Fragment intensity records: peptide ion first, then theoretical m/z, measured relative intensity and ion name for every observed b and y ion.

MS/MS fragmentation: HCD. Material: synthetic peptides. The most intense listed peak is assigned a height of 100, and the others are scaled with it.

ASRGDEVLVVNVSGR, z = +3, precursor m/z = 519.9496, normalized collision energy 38
158.092 = 10.0 b3 2+
159.076 = 1.0 b2
175.119 = 20.0 y1
232.140 = 7.0 y2
308.638 = 1.0 b6 2+
315.178 = 4.0 b3
316.180 = 1.0 y6 2+
319.172 = 34.0 y3
358.172 = 4.0 b7 2+
414.714 = 3.0 b8 2+
418.241 = 32.0 y4
487.226 = 20.0 b5
532.284 = 100.0 y5
616.269 = 75.0 b6
631.352 = 92.0 y6
700.386 = 2.0 y13 2+
715.337 = 83.0 b7
730.421 = 42.0 y7
828.421 = 73.0 b8
843.505 = 8.0 y8
927.489 = 22.0 b9
1026.558 = 2.0 b10
1140.601 = 2.0 b11

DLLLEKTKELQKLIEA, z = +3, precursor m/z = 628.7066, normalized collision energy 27
219.098 = 11.1 y2
229.118 = 81.5 b2
332.182 = 5.6 y3
342.202 = 55.6 b3
455.286 = 13.0 b4
535.808 = 5.6 b9 2+
536.324 = 5.6 y9 2+
584.329 = 7.4 b5
586.848 = 5.6 y10 2+
650.895 = 18.5 y11 2+
656.380 = 5.6 b11 2+
701.419 = 7.4 y6
715.417 = 44.4 y12 2+
771.959 = 100.0 y13 2+
776.969 = 20.4 b13 2+
814.503 = 7.4 y7
828.501 = 90.7 y14 2+
833.511 = 38.9 b14 2+
898.032 = 22.2 b15 2+

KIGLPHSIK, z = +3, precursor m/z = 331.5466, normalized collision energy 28
147.113 = 25.0 y1
242.186 = 3.0 b2
242.648 = 4.0 y4 2+
260.197 = 4.0 y2
291.174 = 51.0 y5 2+
299.208 = 3.0 b3
323.705 = 7.0 b6 2+
347.229 = 35.0 y3
347.716 = 4.0 y6 2+
367.221 = 6.0 b7 2+
376.227 = 8.0 y7 2+
412.292 = 10.0 b4
423.763 = 2.0 b8 2+
432.769 = 7.0 y8 2+
484.288 = 23.0 y4
509.345 = 5.0 b5
581.341 = 100.0 y5
646.404 = 1.0 b6
694.425 = 5.0 y6
733.436 = 5.0 b7
751.446 = 43.0 y7

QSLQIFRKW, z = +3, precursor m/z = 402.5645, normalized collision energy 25
205.097 = 13.4 y1
216.098 = 3.0 b2
245.150 = 4.5 y3 2+
318.684 = 35.8 y4 2+
329.182 = 17.9 b3
333.192 = 4.5 y2
375.227 = 100.0 y5 2+
437.251 = 4.5 b7 2+
439.256 = 83.6 y6 2+
489.293 = 14.9 y3
495.798 = 70.2 y7 2+
501.298 = 47.8 b8 2+
539.314 = 53.7 y8 2+
636.362 = 65.7 y4
749.446 = 40.3 y5
877.504 = 10.4 y6

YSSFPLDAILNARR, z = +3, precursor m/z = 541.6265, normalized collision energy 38
175.119 = 19.0 y1
251.103 = 10.0 b2
371.738 = 2.0 y6 2+
402.257 = 1.0 y3
407.256 = 59.0 y7 2+
464.770 = 14.0 y8 2+
516.300 = 4.0 y4
521.312 = 14.0 y9 2+
569.838 = 100.0 y10 2+
629.384 = 6.0 y5
643.372 = 16.0 y11 2+
686.888 = 37.0 y12 2+
730.404 = 33.0 y13 2+
742.468 = 3.0 y6
813.505 = 6.0 y7
928.532 = 5.0 y8
1041.616 = 3.0 y9
1138.669 = 4.0 y10